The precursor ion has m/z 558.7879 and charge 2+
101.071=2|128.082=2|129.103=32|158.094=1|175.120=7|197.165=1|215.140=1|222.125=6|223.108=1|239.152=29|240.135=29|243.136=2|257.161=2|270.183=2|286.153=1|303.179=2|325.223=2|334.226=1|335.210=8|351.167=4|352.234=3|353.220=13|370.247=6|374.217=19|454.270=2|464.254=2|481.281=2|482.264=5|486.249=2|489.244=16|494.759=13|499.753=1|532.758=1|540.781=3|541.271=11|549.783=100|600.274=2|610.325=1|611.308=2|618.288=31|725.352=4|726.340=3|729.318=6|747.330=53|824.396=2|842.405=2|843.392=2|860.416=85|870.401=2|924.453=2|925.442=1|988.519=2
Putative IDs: {"QKLEEDAQR": "very strong"}
Mods: none
Precursor error: +3.7 ppm
Intensity explained: 84%
From protein: Small ribosomal subunit protein bS1 (C3Y92_01540, A0A4P6HG13)
Residues: 568-576
Order not shown by the fragments: none
Assignments: y1 +R at 175.120; y2 +Q at 303.179; y3 +A at 374.217; y4 +D at 489.244; y5 +E at 618.288; y6 +E at 747.330; y7 +L at 860.416; y8 +K at 988.519; y8^2 at 494.759; b2 +QK at 257.161; b3 +L at 370.247; y1-NH3 at 158.094; y2-NH3 at 286.153; y5-H2O at 600.274; y6-H2O at 729.318; y7-H2O at 842.405; y7-NH3 at 843.392; y8-NH3^2 at 486.249; b2-H2O at 239.152; b2-NH3 at 240.135; b3-H2O at 352.234; b3-NH3 at 353.220; b4-H2O at 481.281; b4-NH3 at 482.264; b5-H2O at 610.325; b5-NH3 at 611.308; b6-H2O at 725.352; b6-NH3 at 726.340; b8-H2O at 924.453; a1 at 101.071; p-H2O^2 at 549.783; int(LE-CO) at 215.140; int(LE) at 243.136

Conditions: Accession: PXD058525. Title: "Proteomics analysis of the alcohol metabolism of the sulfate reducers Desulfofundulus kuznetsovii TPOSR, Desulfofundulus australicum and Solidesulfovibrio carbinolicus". Recorded for this sample: material: cells; genotype: wild type; treatment: electron donor: ethanol; dose: 20 mM; medium: sulfate basal medium with cobalt and vitamin B12; time: mid-exponential phase. Digest: trypsin. Acquisition: HCD on Orbitrap Exploris 480.